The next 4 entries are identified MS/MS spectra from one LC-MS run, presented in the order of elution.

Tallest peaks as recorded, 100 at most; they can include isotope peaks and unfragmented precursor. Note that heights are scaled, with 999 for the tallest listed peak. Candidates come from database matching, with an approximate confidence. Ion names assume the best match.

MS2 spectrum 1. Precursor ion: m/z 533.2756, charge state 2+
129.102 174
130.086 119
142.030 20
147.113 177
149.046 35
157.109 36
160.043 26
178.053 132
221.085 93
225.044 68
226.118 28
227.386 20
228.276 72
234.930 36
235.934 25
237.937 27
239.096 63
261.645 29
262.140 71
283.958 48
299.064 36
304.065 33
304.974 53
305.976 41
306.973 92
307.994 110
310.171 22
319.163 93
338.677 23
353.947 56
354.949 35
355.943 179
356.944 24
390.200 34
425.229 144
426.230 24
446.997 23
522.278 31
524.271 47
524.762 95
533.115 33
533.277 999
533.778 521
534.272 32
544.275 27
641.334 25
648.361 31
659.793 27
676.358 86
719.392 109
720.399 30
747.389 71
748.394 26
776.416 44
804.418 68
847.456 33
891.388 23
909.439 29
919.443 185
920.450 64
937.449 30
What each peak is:
129.102	y1-18
130.086	y1-17
147.113	y1
226.118	internal-PGA
261.645	b6(2+)
262.140	y2
310.171	b7(2+)
319.163	y3
338.677	b8(2+)
390.200	y4
425.229	b5
426.230	b5+i
522.278	b6
524.271	prec-18(2+)
524.762	prec-17(2+)
533.277	prec(2+)
533.778	prec(2+)+i
544.275	y6
641.334	y7
648.361	a8
676.358	b8
747.389	b9
748.394	b9+i
776.416	a10
804.418	b10
909.439	y11
919.443	b11
920.450	b11+i
Proposed peptides:
#1 RGPGGPPGAGDK | 0.99
Elemental formula: C44H72N16O15; Bonds covered: 8 of 11; Measured neutral mass: 1064.537 Da

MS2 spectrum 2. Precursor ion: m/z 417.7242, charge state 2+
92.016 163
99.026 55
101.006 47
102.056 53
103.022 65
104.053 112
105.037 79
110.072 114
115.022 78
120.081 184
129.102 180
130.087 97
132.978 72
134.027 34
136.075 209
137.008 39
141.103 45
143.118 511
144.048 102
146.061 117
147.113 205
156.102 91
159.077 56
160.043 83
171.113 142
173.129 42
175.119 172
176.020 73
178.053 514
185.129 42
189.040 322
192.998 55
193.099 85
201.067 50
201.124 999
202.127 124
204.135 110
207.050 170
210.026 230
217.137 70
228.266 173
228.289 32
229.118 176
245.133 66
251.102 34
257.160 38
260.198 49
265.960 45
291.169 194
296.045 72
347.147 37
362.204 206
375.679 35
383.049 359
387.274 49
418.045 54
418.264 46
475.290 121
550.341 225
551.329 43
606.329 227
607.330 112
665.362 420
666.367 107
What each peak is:
104.053	immonium M
129.102	y1-18
130.087	y1-17
147.113	y1
201.124	a2
202.127	a2+i
204.135	y2
229.118	b2
291.169	y3
362.204	y4
475.290	y5
606.329	y6
607.330	y6+i
Proposed peptides:
#1 DIMLASGK | 0.99
Elemental formula: C35H63N9O12S; Bonds covered: 6 of 7; Protein: Fatty acid synthase (LOC112456262, A0A6J1PYK4); Measured neutral mass: 833.434 Da

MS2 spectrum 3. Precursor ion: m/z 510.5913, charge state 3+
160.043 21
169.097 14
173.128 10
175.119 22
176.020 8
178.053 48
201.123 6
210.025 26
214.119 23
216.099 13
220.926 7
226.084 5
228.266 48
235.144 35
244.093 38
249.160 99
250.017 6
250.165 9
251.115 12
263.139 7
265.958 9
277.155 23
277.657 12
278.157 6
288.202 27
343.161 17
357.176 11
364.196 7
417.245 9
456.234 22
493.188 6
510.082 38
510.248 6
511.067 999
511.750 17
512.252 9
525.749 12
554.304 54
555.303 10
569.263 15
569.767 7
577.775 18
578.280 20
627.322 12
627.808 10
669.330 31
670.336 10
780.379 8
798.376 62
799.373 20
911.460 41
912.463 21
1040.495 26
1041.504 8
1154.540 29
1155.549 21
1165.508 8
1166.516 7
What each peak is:
175.119	y1
214.119	internal-VN
216.099	internal-NE-28
226.084	internal-NE-18
235.144	internal-YV-28
244.093	internal-NE
249.160	a2
250.165	a2+i
263.139	internal-YV
277.155	b2
278.157	b2+i
288.202	y2
343.161	internal-VNE
357.176	internal-NEL
417.245	y3
456.234	y7(2+)
554.304	y4
555.303	y4+i
569.263	y9-17(2+)
569.767	y9-17(2+)+i
577.775	y9(2+)
578.280	y9(2+)+i
669.330	y5
670.336	y5+i
798.376	y6
799.373	y6+i
911.460	y7
912.463	y7+i
1040.495	y8
1041.504	y8+i
1154.540	y9
1155.549	y9+i
Proposed peptides:
#1 LYVNELEDHEIR | 0.99
Elemental formula: C67H104N18O23; Bonds covered: 10 of 11; Measured neutral mass: 1528.752 Da

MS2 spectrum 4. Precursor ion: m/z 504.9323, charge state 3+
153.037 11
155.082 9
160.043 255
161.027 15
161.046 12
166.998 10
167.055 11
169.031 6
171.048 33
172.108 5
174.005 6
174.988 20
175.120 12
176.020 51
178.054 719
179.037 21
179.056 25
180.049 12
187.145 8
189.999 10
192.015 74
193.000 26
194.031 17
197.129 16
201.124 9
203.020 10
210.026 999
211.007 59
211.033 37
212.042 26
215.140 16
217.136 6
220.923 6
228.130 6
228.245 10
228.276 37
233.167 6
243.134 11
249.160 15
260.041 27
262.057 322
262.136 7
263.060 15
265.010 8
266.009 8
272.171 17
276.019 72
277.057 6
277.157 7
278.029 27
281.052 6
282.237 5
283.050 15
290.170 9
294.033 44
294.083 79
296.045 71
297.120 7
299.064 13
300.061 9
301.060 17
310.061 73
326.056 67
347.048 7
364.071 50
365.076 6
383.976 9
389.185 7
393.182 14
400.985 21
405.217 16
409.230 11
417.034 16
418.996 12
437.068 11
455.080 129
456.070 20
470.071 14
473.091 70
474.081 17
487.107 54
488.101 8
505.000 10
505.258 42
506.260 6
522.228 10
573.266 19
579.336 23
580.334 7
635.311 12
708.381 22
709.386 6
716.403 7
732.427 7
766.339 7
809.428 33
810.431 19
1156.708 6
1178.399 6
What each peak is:
172.108	a2
175.120	y1
272.171	y2
290.170	y5(2+)
297.120	b3-18
405.217	y7(2+)
409.230	y3
573.266	b5-18
579.336	y5
580.334	y5+i
708.381	y6
709.386	y6+i
809.428	y7
810.431	y7+i
Proposed peptides:
#1 QADLYITEGLHPR | 0.90
Elemental formula: C67H105N19O21; Bonds covered: 6 of 12; Measured neutral mass: 1511.775 Da

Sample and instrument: Sample: Temnothorax nylanderi. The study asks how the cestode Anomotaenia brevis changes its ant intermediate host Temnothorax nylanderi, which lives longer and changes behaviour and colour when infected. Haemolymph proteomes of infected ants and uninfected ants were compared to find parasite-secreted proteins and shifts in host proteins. Digestion was done with trypsin. Recorded with HCD fragmentation (instrument: Q Exactive HF).